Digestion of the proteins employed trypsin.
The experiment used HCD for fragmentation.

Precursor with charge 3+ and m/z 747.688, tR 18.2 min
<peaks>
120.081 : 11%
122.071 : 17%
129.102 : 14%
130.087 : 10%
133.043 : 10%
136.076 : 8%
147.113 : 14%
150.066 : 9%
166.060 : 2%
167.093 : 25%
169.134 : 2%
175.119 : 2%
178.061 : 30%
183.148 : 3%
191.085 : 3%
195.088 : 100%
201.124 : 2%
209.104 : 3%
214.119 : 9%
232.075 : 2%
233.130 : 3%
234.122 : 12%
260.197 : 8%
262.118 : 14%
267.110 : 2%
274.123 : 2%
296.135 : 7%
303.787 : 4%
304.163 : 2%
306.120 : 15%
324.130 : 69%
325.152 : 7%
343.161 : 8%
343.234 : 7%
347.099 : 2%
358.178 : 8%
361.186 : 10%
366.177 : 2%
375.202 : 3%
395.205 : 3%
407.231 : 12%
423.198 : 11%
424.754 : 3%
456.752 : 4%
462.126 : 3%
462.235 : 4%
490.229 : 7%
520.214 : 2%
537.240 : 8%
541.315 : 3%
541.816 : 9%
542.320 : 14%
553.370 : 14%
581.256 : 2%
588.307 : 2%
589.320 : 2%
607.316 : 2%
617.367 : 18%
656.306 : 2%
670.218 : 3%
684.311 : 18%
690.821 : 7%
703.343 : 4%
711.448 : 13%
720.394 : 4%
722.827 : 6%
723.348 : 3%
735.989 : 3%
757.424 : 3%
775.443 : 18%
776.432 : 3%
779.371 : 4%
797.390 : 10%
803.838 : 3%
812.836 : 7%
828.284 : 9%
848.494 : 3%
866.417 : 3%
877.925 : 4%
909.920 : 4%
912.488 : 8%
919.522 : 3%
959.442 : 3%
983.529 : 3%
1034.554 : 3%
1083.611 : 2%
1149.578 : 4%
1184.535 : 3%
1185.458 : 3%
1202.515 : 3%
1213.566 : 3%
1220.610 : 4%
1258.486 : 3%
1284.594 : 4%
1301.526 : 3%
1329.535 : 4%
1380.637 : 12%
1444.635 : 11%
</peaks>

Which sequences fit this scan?
GHEVNFIC(cam)ADDAHGTPIM(ox)LK - confident

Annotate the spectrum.
120.081 [imm. F]; 129.102 [y1-H2O]; 130.087 [y1-NH3]; 133.043 [imm. C(cam)]; 147.113 [y1]; 167.093 [a2]; 195.088 [b2]; 209.104 [int. AH]; 214.119 [int. VN]; 232.075 [int. C(cam)A]; 234.122 [int. NF-CO]; 260.197 [y2]; 262.118 [int. NF]; 267.110 [int. HE]; 274.123 [int. IC(cam)]; 296.135 [a3]; 306.120 [b3-H2O]; 324.130 [b3]; 325.152 [int. EVN-H2O]; 343.161 [int. EVN]; 343.234 [y3-CH4SO]; 347.099 [int. C(cam)AD]; 358.178 [int. PIM(ox)]; 361.186 [int. VNF]; 366.177 [int. HEV]; 375.202 [int. NFI]; 395.205 [a4]; 407.231 [y3]; 423.198 [b4]; 424.754 [y8-CH4SO^2+]; 456.752 [y8^2+]; 462.126 [int. C(cam)ADD]; 490.229 [int. EVNF]; 520.214 [b5-NH3]; 537.240 [b5]; 553.370 [y5-CH4SO]; 617.367 [y5]; 684.311 [b6]; 722.827 [y13^2+]; 757.424 [y7-H2O]; 775.443 [y7]; 779.371 [y14^2+]; 797.390 [b7]; 803.838 [b15-H2O^2+]; 812.836 [b15^2+]; 848.494 [y8-CH4SO]; 877.925 [y16-CH4SO^2+]; 909.920 [y16^2+]; 912.488 [y8]; 983.529 [y9]; 1034.554 [y10-CH4SO]; 1213.566 [y11]; 1329.535 [b12]; 1444.635 [y13]

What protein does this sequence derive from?
Methionine--tRNA ligase (metG, Q8X7E7), residues 43 to 62.

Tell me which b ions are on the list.
b2, b3, b4, b5, b6, b7, b12 and b15.

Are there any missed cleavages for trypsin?
None were missed.

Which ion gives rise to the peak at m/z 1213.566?
You are looking at y11 at m/z 1213.566, which corresponds to the last 11 residues (DDAHGTPIMLK), charge 1+.